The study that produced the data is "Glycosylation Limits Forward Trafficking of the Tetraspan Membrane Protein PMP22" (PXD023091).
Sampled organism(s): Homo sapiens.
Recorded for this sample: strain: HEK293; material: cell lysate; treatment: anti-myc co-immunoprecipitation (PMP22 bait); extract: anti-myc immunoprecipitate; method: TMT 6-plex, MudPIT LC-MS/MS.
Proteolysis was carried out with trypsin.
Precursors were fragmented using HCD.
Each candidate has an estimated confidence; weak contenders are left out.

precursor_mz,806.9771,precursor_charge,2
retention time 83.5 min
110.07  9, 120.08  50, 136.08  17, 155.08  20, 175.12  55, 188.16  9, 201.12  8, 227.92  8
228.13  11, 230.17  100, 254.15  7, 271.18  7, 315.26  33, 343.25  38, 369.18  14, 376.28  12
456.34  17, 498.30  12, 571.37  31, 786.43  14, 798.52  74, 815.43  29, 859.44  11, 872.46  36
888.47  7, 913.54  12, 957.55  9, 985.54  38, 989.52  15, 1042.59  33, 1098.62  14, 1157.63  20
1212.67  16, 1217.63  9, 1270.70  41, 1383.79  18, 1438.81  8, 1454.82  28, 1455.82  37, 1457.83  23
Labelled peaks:
175.12,y(1)
798.52,y(7)
913.54,y(8)
1042.59,y(9)
1157.63,y(10)
1270.70,y(11)
343.25,b(1)
456.34,b(2)
571.37,b(3)
815.43,b(5)
872.46,b(6)
985.54,b(7)
1098.62,b(8)
1212.67,b(9)
271.18,y(2)-NH3
498.30,y(4)-NH3
315.26,a(1)
957.55,a(7)
228.13,LN internal
230.17,tag ion
ID: (+229.16)-IIDEDGLLNLIR [confident]
Mods: a TMT 6/10/11-plex tag on the N-terminus | Elemental formula: C69[13C]4H126N17[15N]O22 | Precursor mass error: -0.1 ppm | Explained intensity: 66% | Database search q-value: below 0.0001 | Protein: Replication factor C subunit 1 (RFC1, P35251) | Precursor neutral mass: 1611.940 Da | Order taken from the database: none